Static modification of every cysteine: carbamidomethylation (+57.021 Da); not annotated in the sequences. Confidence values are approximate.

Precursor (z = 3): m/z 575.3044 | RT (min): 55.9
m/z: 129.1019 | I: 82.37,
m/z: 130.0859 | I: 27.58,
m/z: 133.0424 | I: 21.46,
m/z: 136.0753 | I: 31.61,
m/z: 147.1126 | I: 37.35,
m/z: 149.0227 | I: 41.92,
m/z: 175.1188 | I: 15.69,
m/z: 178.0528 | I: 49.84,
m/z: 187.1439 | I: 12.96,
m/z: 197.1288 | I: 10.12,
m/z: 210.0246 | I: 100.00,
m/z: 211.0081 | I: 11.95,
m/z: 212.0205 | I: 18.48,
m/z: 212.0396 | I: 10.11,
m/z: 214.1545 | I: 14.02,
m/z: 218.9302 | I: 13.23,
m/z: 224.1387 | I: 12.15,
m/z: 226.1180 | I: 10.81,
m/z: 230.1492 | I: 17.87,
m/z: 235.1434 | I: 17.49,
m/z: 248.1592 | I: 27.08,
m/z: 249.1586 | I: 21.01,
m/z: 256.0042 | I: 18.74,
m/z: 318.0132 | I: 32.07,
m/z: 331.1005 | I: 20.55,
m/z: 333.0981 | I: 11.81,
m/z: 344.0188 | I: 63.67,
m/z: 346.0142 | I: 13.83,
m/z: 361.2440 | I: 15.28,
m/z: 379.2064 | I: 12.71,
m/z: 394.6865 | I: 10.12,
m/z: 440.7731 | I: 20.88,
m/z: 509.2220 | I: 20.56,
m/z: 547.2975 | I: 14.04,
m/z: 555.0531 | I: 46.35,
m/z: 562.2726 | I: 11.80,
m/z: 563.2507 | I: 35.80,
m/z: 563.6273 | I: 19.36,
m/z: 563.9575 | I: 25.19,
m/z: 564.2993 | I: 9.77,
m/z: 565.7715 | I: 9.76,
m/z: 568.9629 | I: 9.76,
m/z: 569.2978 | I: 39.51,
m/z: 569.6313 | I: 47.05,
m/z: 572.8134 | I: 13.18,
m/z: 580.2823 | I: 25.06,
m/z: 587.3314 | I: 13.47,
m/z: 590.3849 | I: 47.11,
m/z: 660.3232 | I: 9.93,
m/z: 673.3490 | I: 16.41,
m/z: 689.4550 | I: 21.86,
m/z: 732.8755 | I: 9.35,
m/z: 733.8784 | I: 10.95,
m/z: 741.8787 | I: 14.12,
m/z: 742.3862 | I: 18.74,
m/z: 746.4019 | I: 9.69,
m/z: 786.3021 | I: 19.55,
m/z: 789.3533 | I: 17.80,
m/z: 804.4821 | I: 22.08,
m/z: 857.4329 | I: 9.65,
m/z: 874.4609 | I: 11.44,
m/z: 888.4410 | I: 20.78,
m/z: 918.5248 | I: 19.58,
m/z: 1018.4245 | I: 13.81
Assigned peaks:
| m/z | ion |
|---|---|
| 129.1019 | y1-H2O |
| 130.0859 | y1-NH3 |
| 147.1126 | y1 |
| 214.1545 | a2 |
| 224.1387 | b2-H2O |
| 230.1492 | y2-H2O |
| 248.1592 | y2 |
| 361.2440 | y3 |
| 379.2064 | b3 |
| 394.6865 | b8-H2O^2 |
| 509.2220 | b10-H2O^2 |
| 562.2726 | b6-H2O |
| 563.2507 | b6-NH3 |
| 564.2993 | y10-NH3^2 |
| 569.2978 | prec-H2O^3 |
| 569.6313 | prec-NH3^3 |
| 572.8134 | y10^2 |
| 580.2823 | b6 |
| 590.3849 | y5 |
| 673.3490 | y13^2 |
| 689.4550 | y6 |
| 732.8755 | y14-H2O^2 |
| 741.8787 | y14^2 |
| 742.3862 | y14^2 13C |
| 789.3533 | b8-NH3 |
| 804.4821 | y7 |
| 918.5248 | y8 |
| 1018.4245 | b10-NH3 |
ID: QLHSGGPENDVTKITK (confidence 99%)
Modifications: none
Elemental formula: C73H122N22O26
Calculated mass: 1722.8901 Da
Intensity explained: 45%
Bonds covered: 10 of 15
Source protein: Small kinetochore-associated protein (KNSTRN, Q9Y448)
Order not shown by the fragments: Q1-L2, S4-G6, P7-E8, T12-K13

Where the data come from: The study's record names Homo sapiens and Mus musculus. Protease for the digest: trypsin. Measurements were performed with Q Exactive as the instrument.